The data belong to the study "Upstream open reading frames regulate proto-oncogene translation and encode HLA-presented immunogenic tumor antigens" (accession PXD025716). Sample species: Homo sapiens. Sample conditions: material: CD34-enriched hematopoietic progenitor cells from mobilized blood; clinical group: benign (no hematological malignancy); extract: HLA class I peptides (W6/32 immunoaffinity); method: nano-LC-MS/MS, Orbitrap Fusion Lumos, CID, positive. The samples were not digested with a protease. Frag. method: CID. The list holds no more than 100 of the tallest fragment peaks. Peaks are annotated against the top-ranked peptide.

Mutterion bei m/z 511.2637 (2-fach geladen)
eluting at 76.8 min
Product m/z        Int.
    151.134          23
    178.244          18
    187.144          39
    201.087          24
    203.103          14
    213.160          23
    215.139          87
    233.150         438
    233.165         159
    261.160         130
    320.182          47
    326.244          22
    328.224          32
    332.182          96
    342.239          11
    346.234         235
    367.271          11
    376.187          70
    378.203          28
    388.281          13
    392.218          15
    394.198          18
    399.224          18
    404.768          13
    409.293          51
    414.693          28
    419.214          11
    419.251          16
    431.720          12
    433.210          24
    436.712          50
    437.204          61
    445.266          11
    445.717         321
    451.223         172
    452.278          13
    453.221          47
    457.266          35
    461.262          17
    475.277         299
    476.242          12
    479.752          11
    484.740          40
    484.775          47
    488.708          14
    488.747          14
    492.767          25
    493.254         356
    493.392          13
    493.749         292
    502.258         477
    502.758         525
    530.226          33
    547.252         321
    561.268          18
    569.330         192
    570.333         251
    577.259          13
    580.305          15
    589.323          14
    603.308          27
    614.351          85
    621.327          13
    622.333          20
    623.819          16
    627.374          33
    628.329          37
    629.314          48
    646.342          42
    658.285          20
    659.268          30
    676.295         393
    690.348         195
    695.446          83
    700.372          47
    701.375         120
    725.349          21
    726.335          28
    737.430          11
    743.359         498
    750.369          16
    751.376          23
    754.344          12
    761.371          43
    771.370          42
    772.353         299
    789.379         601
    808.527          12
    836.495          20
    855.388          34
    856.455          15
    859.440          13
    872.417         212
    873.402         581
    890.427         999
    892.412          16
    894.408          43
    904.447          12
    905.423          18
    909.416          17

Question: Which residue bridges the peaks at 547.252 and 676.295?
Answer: The step is 129.043; glutamate (E) has residue mass 129.043 and matches it.

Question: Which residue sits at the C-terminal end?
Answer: Leucine or isoleucine, i.e. L/I.

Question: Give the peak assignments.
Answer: {"y2": 233.150, "y3": 346.234, "y4": 475.277, "y5": 589.323, "y6": 646.342, "y7": 761.371, "b2": 261.160, "b3": 376.187, "b4": 433.210, "b5": 547.252, "b6": 676.295, "b7": 789.379, "b8": 890.427, "y2-H2O": 215.139, "y3-H2O": 328.224, "y4-H2O": 457.266, "y6-H2O": 628.329, "y6-NH3": 629.314, "y7-H2O": 743.359, "b5-NH3": 530.226, "b6-H2O": 658.285, "b6-NH3": 659.268, "b7-H2O": 771.370, "b7-NH3": 772.353, "b8-H2O": 872.417, "b8-NH3": 873.402, "a2": 233.165, "parent-H2O²⁺": 502.258, "parent-H2O²⁺ iso1": 502.758}

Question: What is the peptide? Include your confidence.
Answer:
#1 FLDGNELTL	99%

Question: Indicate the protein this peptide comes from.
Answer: Chloride intracellular channel protein 1 (CLIC1, O00299), residues 167 to 175.